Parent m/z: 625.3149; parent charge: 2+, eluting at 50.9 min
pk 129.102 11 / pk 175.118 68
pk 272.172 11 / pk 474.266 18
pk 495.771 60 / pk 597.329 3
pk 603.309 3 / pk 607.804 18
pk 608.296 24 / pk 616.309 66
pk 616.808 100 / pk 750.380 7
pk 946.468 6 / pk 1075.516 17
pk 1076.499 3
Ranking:
1. QNTRFEAVER | 0.99
Mods: none
Calculated monoisotopic mass: 1248.6211 Da
Source protein: Trigger factor (tig, Q88KJ1)
Ions assigned:
- y(1), 175.118
- y(4), 474.266
- y(5), 603.309
- p-H2O^2, 616.309
- p-NH3^2, 616.808
- y(6), 750.380
- b(8), 946.468
- b(9), 1075.516

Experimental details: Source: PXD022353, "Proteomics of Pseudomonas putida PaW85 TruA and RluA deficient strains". The sample was obtained from Pseudomonas putida KT2440. Sample conditions: strain: PaW85 (KT2440 isogenic); material: whole cells; genotype: rluA deletion; medium: M9 glucose + casamino acids; time: mid-log phase. The proteins had been digested by trypsin. Run on LTQ Orbitrap XL.